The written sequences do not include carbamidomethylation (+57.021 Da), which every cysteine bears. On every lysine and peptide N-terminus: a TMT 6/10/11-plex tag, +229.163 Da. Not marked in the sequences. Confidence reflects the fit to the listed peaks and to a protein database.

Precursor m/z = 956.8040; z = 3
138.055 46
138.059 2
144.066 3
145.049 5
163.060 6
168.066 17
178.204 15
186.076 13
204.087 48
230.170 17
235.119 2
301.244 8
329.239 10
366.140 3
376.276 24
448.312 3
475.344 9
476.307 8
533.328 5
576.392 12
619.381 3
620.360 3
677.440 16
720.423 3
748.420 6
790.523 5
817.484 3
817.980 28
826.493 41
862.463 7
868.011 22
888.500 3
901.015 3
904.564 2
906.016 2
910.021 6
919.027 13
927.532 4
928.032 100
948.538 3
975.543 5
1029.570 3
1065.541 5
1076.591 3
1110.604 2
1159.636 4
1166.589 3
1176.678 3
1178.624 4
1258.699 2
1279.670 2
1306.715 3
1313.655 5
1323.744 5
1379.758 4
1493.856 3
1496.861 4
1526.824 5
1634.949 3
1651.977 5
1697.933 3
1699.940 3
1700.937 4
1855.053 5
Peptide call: VFGSQN[Glycan:HexNAc2Hex5]LTTVK
How sure: strong
Modified residues: an N-glycan of composition HexNAc2Hex5 on N6
Elemental formula: C115[13C]8H204N18[15N]2O56
Error: -1.3 ppm
Explained intensity: 73%
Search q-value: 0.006
Protein: Hypoxia up-regulated protein 1 (Hyou1, Q9JKR6)
Position in protein: 510-520
Neutral mass: 2867.390 Da
Residues whose order the peaks leave open: none
Matched peaks: 138.055 ox HexNAc fragment; 144.066 ox HexNAc fragment; 168.066 ox HexNAc-2H2O; 186.076 ox HexNAc-H2O; 204.087 ox HexNAc; 230.170 tag ion; 301.244 a1; 329.239 b1; 366.140 ox HexHexNAc; 376.276 y1; 448.312 a2; 475.344 y2; 476.307 b2; 533.328 b3; 576.392 y3; 620.360 b4; 677.440 y4; 720.423 a5; 748.420 b5; 790.523 y5; 826.493 Y0 2+; 862.463 b6; 904.564 y6; 928.032 Y1 2+; 975.543 b7; 1029.570 Y2 2+; 1076.591 b8; 1110.604 Y3 2+; 1159.636 b9-H2O; 1176.678 y9; 1258.699 b10-H2O; 1306.715 y10-NH3; 1323.744 y10; 1651.977 Y0; 1855.053 Y1

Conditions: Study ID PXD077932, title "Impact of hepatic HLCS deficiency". Sampled organism(s): Mus musculus. Experimental condition: run type: fraction series; material: liver; genotype: Hlcs floxed; time: 24 h fasted; tmt mix: eGFP-injected control and iCre-injected Hlcs liver knockout; fraction: 10. Proteins were subjected to digestion with trypsin. Measured on Orbitrap Fusion Lumos (HCD).